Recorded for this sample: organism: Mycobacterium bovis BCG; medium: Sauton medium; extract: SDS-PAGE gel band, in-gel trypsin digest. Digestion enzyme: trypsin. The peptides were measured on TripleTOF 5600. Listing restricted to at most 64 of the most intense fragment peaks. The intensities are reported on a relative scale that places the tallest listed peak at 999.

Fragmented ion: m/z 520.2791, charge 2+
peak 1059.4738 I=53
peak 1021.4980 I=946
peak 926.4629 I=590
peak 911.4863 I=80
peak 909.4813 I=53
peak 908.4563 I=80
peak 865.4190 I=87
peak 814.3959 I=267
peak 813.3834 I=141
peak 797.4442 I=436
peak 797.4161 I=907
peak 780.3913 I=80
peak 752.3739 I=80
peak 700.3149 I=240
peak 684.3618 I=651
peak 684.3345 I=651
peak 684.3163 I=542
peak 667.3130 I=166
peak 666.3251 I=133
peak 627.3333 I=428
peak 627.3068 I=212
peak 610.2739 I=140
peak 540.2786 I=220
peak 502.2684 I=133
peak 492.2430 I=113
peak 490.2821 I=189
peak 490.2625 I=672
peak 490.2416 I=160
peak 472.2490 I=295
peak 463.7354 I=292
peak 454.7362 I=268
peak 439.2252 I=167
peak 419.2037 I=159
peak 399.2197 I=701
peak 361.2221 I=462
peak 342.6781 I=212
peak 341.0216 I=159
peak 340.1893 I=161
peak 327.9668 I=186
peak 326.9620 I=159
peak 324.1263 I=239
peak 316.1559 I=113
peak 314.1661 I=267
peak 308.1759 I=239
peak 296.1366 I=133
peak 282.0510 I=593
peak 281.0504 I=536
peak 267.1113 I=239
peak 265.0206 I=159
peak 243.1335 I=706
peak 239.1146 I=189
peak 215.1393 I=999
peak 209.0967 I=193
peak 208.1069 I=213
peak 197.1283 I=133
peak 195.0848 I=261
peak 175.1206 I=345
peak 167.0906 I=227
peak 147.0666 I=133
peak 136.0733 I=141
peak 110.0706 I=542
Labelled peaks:
110.0706	immonium H
175.1206	y1
215.1393	a2
239.1146	int HE-CO
243.1335	b2
267.1113	int HE
314.1661	y5++
342.6781	y6++
361.2221	y3
399.2197	y7++
454.7362	y8-H2O++
463.7354	y8++
472.2490	y4-H2O
490.2625	y4
627.3333	y5
666.3251	y6-H2O
667.3130	y6-NH3
684.3345	y6
780.3913	y7-NH3
797.4161	y7
908.4563	y8-H2O
926.4629	y8
Sequences that fit: {"LELGHESVR": "confident"}
Formula: C44H74N14O15
Monoisotopic mass: 1038.5458 Da
Explained intensity: 50%
Backbone bonds with an ion: 7 of 8
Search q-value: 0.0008
Measured neutral mass: 1038.544 Da
Stretches of unproven order: S7-V8